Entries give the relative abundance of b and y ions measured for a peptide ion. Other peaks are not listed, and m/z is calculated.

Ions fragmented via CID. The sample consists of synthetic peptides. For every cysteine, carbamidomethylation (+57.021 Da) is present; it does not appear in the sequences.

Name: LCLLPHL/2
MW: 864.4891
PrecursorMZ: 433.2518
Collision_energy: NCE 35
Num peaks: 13
240.15 1 y4^2+
269.16 6 y2
274.12 57 b2
296.69 3 y5^2+
366.21 31 y3
367.70 18 b6^2+
376.71 25 y6^2+
387.21 20 b3
479.30 26 y4
500.29 10 b4
592.38 100 y5
597.34 1 b5
752.41 8 y6

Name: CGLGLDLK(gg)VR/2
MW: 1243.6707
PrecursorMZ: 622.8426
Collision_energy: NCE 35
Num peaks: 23
175.12 1 y1
218.06 12 b2
274.19 19 y2
331.14 52 b3
372.72 5 y5^2+
388.16 14 b4
429.26 4 y6^2+
457.77 14 y7^2+
486.25 6 b8^2+
501.25 19 b5
514.32 22 y8^2+
516.33 47 y3
542.83 8 y9^2+
616.28 6 b6
629.41 37 y4
729.36 8 b7
744.44 100 y5
857.52 31 y6
914.54 92 y7
971.50 14 b8
1027.63 11 y8
1070.57 16 b9
1084.65 2 y9

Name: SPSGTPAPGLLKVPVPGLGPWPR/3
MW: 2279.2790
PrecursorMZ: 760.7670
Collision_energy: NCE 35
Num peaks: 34
272.17 1 y2
430.19 11 b5
440.25 10 y8^2+
538.31 5 y10^2+
553.81 1 b12^2+
555.30 2 y4
587.84 7 y11^2+
598.28 4 b7
603.35 11 b13^2+
612.33 5 y5
651.89 5 y12^2+
695.34 2 b8
701.41 13 b15^2+
708.43 3 y13^2+
725.41 4 y6
749.94 9 b16^2+
752.36 3 b9
778.45 2 b17^2+
782.43 3 y7
842.01 17 y16^2+
863.50 2 b19^2+
865.44 3 b10
877.53 4 y17^2+
879.48 30 y8
926.05 100 y18^2+
976.58 9 y19^2+
978.55 11 y9
1005.09 19 y20^2+
1048.60 21 y21^2+
1075.60 59 y10
1106.62 5 b12
1174.67 5 y11
1205.69 4 b13
1401.81 3 b15

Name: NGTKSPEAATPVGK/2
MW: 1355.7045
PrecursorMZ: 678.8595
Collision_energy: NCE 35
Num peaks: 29
204.13 6 y2
273.12 9 b3
322.19 2 y7^2+
357.67 4 b7^2+
400.26 65 y4
401.21 20 b4
435.24 6 y9^2+
488.25 37 b5
501.30 17 y5
527.76 13 b11^2+
542.80 15 y11^2+
572.34 11 y6
577.30 7 b12^2+
585.30 6 b6
593.33 9 y12^2+
605.81 2 b13^2+
621.84 13 y13^2+
643.38 15 y7
714.34 6 b7
772.42 4 y8
785.38 9 b8
856.42 7 b9
869.47 100 y9
956.50 98 y10
957.46 76 b10
1084.60 20 y11
1153.58 15 b12
1185.65 4 y12
1210.61 13 b13

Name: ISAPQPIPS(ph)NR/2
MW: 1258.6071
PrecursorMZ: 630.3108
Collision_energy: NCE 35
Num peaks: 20
272.16 1 b3
289.16 8 y2
369.21 2 b4
446.21 67 y7^2+
456.16 16 y3
494.73 100 y8^2+
497.27 25 b5
530.25 23 y9^2+
553.21 60 y4
573.77 4 y10^2+
594.32 3 b6
666.30 7 y5
707.41 60 b7
763.35 54 y6
804.46 2 b8
891.41 3 y7
971.46 2 b9
988.46 8 y8
1059.50 1 y9
1085.50 1 b10

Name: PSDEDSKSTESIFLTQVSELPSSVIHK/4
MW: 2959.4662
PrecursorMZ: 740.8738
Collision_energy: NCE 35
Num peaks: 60
284.17 3 y2
300.12 4 b3
366.20 1 y10^3+
384.22 14 y7^2+
397.26 3 y3
399.23 6 y11^3+
429.16 4 b4
440.77 6 y8^2+
441.91 3 y12^3+
496.32 3 y4
505.29 1 y9^2+
513.29 8 y14^3+
538.72 3 b10^2+
544.19 14 b5
548.80 7 y10^2+
582.24 3 b11^2+
583.36 14 y5
598.34 3 y11^2+
600.01 2 y16^3+
629.02 3 y17^3+
631.22 6 b6
638.78 16 b12^2+
662.37 4 y12^2+
670.39 6 y6
672.03 2 y18^3+
705.72 5 y19^3+
712.31 10 b13^2+
712.89 30 y13^2+
734.73 1 y20^3+
759.32 11 b7
767.44 100 y7
768.86 63 b14^2+
769.43 35 y14^2+
777.42 2 y21^3+
806.44 32 y22^3+
819.38 8 b15^2+
842.97 39 y15^2+
846.35 4 b8
880.53 15 y8
883.41 35 b16^2+
887.79 2 y24^3+
899.51 6 y16^2+
932.94 17 b17^2+
943.03 9 y17^2+
947.40 3 b9
955.15 2 y26^3+
976.46 5 b18^2+
1007.55 3 y18^2+
1009.57 8 y9
1040.98 24 b19^2+
1058.07 3 y19^2+
1076.44 3 b10
1096.60 16 y10
1097.52 18 b20^2+
1101.59 3 y20^2+
1163.47 1 b11
1189.57 1 b22^2+
1195.67 3 y11
1276.55 4 b12
1537.86 1 y14

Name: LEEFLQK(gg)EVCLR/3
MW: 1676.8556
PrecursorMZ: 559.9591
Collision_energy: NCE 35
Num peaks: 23
175.12 2 y1
243.13 26 b2
274.15 2 y4^2+
288.20 4 y2
372.18 11 b3
448.23 24 y3
459.74 28 y6^2+
501.77 5 b7^2+
519.24 6 b4
523.77 13 y7^2+
547.30 25 y4
580.32 13 y8^2+
615.82 4 b9^2+
632.33 7 b5
653.85 24 y9^2+
676.34 18 y5
695.84 1 b10^2+
718.37 100 y10^2+
760.39 11 b6
782.89 18 y11^2+
918.48 4 y6
1002.53 1 b7
1131.57 1 b8

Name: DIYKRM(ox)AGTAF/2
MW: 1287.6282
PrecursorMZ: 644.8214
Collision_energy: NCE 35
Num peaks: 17
229.12 3 b2
237.12 1 y2
392.18 1 b3
412.21 2 b6^2+
449.23 2 y8^2+
526.76 2 b9^2+
530.77 16 y9^2+
562.28 6 b10^2+
587.31 24 y10^2+
613.27 100 y6
676.38 2 b5
769.37 7 y7
823.41 1 b6
894.45 3 b7
897.46 3 y8
951.47 2 b8
1060.52 3 y9

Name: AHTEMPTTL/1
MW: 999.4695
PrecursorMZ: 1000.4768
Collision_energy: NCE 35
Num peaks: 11
310.15 4 b3
431.25 24 y4
439.19 17 b4
562.29 17 y5
570.23 100 b5
667.29 2 b6
691.33 2 y6
768.33 14 b7
792.38 6 y7
869.38 50 b8
929.44 3 y8

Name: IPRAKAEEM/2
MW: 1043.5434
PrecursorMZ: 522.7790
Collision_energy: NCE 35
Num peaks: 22
150.06 3 y1
211.14 2 b2
279.10 10 y2
304.14 2 y5^2+
319.21 3 b6^2+
339.66 6 y6^2+
367.25 9 b3
383.73 15 b7^2+
408.14 4 y3
417.71 6 y7^2+
438.28 7 b4
448.25 98 b8^2+
466.24 100 y8^2+
479.18 6 y4
566.38 42 b5
607.28 4 y5
637.41 25 b6
678.31 10 y6
766.46 66 b7
834.41 6 y7
895.50 10 b8
931.47 14 y8